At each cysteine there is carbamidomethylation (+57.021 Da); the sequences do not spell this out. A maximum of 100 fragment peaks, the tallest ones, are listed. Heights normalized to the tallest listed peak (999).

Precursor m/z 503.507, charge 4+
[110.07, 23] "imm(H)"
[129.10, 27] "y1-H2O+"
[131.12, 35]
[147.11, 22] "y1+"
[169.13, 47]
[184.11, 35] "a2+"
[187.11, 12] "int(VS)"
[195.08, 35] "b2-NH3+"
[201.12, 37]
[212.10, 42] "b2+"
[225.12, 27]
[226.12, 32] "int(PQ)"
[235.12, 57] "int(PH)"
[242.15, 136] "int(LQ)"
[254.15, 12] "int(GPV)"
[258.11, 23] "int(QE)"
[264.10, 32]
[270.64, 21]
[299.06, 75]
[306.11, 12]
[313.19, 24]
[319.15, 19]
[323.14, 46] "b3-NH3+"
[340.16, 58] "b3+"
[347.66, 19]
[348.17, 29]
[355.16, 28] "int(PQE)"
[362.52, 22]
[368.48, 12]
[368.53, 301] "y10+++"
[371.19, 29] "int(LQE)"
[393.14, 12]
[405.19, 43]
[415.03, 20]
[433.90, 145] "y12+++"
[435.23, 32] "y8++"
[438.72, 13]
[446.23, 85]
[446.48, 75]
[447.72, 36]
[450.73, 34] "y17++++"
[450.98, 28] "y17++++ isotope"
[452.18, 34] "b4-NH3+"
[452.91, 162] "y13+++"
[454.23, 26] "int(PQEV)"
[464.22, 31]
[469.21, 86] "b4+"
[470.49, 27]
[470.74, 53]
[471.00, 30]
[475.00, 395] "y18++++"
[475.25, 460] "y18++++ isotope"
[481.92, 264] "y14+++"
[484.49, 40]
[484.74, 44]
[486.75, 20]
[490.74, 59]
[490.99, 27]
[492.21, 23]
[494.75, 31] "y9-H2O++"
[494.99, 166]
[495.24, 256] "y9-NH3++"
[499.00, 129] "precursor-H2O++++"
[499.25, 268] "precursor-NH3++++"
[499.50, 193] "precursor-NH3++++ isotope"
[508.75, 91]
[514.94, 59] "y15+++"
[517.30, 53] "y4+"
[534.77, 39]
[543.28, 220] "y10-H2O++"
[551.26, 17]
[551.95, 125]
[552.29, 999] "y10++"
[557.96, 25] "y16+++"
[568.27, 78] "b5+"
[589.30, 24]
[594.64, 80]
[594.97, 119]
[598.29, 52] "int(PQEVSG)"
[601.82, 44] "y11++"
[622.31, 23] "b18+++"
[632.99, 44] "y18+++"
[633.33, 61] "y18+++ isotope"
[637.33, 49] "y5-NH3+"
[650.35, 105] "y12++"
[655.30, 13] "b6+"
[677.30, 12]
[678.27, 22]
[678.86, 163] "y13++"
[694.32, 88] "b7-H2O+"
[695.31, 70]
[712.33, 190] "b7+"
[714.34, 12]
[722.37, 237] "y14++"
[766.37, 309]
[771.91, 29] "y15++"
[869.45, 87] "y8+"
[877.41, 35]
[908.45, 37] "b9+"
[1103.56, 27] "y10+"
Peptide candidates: {"NPQEVSGPVPHGSAHLQEK": "secure"}
Mods: none
Molecular formula: C86H135N27O29
Cleavages seen: 12 of 18
Taxon: Homo sapiens
Order taken from the database: P10-H11, G12-H15, L16-E18

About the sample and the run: In terms of species, the sample is from Homo sapiens. Note that fragmentation was by HCD.